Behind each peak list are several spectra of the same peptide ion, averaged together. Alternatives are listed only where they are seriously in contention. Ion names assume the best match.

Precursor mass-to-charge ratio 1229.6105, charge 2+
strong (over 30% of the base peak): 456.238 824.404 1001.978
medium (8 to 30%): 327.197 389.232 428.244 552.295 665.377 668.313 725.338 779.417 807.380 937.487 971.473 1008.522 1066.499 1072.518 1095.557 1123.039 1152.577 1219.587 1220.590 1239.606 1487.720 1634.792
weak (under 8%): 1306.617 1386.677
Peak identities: y3 389.232, y4 552.295, y5 665.377, y6 779.417, y8 937.487, y9 1008.522, y10 1095.557, y11 1152.577, y12 1239.606, y13 1386.677, y14 1487.720, y15 1634.792, y19 2+ 1001.978, y20 2+ 1066.499, y21 2+ 1123.039, b3 327.197, b4 456.238, b6 668.313, b7 725.338, b8 824.404, b9 971.473, b10 1072.518, b11 1219.587, b12 1306.617, b8-NH3 807.380, a4 428.244, p-H2O 2+ 1220.590
Rank 1: VNLEPDGVFTFSGSAGTNLYELK
Confidence in the match: secure
Also possible: none found
Mods: none; Calculated mass: 2457.2064 Da; Residues the ladder does not order: V1-N2, P5-D6, G16-T17, E21-K23

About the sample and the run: Sample source (organism): Zea mays. Fragment ions were generated by CID.